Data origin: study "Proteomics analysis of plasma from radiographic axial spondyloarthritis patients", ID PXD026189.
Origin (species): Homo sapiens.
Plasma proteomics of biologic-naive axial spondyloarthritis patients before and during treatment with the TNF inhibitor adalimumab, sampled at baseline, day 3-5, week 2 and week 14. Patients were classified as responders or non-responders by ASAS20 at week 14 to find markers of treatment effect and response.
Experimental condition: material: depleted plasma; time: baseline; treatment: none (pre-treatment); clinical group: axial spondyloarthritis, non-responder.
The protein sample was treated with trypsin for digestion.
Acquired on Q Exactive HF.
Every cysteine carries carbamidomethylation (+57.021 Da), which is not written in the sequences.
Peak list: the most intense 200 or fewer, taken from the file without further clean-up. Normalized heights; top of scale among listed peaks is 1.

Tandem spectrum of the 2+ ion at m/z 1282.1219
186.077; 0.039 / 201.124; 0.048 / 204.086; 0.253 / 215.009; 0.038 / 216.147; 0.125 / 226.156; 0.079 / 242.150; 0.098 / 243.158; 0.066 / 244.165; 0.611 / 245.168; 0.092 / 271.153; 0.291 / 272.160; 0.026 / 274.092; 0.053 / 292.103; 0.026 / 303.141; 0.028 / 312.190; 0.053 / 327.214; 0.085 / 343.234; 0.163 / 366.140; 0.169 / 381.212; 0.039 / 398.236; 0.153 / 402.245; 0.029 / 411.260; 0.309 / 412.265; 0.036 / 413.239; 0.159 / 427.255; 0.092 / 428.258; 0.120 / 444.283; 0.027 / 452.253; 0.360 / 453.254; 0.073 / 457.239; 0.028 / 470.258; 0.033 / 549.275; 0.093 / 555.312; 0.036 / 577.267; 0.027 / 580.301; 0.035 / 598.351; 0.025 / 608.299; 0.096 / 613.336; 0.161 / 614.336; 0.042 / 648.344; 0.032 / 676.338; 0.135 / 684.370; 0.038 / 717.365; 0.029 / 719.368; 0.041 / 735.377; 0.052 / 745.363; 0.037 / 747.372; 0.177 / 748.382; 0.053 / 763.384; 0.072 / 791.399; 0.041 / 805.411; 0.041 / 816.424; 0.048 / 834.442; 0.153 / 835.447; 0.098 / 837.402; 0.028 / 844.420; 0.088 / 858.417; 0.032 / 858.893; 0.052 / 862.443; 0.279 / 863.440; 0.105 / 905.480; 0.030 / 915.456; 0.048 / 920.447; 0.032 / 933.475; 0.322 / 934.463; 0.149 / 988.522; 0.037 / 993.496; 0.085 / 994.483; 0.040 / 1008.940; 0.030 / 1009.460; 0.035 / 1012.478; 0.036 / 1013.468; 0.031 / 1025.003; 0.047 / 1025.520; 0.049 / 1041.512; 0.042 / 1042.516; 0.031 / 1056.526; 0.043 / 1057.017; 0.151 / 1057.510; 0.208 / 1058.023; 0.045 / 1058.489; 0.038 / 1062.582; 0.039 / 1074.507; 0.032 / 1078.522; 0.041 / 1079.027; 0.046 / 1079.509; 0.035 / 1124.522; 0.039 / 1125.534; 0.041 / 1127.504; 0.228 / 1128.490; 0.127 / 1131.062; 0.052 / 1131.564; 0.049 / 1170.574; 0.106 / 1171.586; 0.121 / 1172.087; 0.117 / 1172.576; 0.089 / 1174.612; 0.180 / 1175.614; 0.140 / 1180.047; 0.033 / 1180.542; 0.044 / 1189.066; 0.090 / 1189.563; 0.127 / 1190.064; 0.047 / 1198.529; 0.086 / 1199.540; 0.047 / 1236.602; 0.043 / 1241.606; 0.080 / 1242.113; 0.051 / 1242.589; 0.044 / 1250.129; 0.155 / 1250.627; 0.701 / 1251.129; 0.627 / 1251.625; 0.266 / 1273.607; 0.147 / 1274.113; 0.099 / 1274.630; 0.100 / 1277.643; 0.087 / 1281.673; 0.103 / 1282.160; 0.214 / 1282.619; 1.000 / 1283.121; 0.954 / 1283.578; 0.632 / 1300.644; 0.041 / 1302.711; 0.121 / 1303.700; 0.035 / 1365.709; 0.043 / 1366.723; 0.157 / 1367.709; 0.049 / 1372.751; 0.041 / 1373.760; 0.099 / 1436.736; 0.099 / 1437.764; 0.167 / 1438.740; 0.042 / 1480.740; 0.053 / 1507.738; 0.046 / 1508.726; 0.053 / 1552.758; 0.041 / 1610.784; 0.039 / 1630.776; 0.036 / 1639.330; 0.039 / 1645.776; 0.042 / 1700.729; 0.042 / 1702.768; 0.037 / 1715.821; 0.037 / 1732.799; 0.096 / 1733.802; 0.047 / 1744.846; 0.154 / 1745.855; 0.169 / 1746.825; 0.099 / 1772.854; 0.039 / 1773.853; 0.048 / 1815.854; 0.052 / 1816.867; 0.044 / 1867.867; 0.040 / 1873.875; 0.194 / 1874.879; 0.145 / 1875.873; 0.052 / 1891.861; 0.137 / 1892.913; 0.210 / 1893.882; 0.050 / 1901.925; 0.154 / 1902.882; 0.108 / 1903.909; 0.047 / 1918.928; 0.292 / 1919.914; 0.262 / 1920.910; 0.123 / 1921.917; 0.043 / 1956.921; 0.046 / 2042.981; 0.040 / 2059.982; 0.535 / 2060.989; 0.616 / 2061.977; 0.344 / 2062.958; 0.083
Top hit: SVPPSASHVAPTETFTYEW[+31.9898]TVPK
P(correct): 75%
Close rivals: none found
Measured neutral mass: 2562.229 Da
What each peak is: 244.165 y2 | 933.475 b10 | 862.443 b9 | 1745.855 a17 13C | 343.234 y3 | 1901.925 b18 | 1744.846 a17 | 834.442 a9 | 1273.607 precursor-NH3++ | 1189.563 y21++ 13C | 863.440 b9 13C | 1274.113 precursor-NH3++ 13C | 835.447 a9 13C | 608.299 b7-H2O | 427.255 y4-NH3 | 245.168 y2 13C | 1189.066 y21++ | 844.420 b9-H2O | 226.156 y2-H2O | 763.384 b8 | 1480.740 a15 | 1508.726 b15 | 735.377 a8 | 1773.853 b17 13C | 915.456 b10-H2O | 1190.064 y21++ 13C2 | 1242.589 b13-H2O | 1180.542 y21-H2O++ 13C | 805.411 b16++ | 791.399 y6 | 381.212 b4 | 1772.854 b17 | 745.363 b8-H2O | 1630.776 y13 | 1180.047 y21-H2O++ | 905.480 a10 | 444.283 y4